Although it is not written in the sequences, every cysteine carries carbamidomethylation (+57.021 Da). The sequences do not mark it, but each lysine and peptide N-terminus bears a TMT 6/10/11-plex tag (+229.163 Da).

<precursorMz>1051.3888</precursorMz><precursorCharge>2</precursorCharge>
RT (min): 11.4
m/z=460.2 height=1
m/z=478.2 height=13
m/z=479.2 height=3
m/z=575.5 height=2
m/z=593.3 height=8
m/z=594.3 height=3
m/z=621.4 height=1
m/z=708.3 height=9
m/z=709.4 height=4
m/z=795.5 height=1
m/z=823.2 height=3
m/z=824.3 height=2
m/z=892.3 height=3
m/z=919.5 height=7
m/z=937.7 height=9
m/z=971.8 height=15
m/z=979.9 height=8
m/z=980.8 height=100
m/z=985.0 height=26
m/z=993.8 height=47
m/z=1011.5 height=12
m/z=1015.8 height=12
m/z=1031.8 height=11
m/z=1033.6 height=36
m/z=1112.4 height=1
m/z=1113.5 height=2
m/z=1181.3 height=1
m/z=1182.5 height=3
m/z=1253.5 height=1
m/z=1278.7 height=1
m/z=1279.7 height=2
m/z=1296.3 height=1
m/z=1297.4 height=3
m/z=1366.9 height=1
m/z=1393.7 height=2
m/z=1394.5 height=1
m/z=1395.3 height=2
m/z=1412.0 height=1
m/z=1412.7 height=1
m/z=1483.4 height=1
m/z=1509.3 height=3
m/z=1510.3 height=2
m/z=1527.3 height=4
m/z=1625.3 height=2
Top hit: GSSCSSSETS(ph)DDDSESR
Confidence: highly likely
PTMs: phosphorylation on S10 | Chemical formula: C71[13C]4H122N22[15N]O43PS | Theoretical neutral mass: 2100.7630 Da | Error: +0.0 ppm | Bond coverage: 3 of 16 | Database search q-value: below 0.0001 | Source protein: SNF-related serine/threonine-protein kinase (SNRK, Q9NRH2) | Position in protein: 535-551 | Precursor neutral mass: 2100.763 Da | Order taken from the database: G1-E8, T9-S10, S14-R17
Fragment ions:
- y4, 478.2
- b8, 1011.5
- y6 or b5, 708.3
- y4 13C, 479.2
- y8-H3PO4, 892.3
- y7, 823.2
- y7 13C, 824.3

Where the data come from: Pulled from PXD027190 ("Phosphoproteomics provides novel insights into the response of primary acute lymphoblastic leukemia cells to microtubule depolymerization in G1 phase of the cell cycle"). Organism of origin: Homo sapiens. Recorded for this sample: strain: ALL-5 primary acute lymphoblastic leukemia cells; material: cells (G1 phase, elutriated); health: acute lymphoblastic leukemia; medium: Iscove's Modified Dulbecco's Medium with supplements; extract: phosphopeptide enriched (TiO2 and Fe-NTA). Enzyme: trypsin. Mass spectrometer used: Orbitrap Fusion Lumos. Fragment tolerance: 0.5 m/z.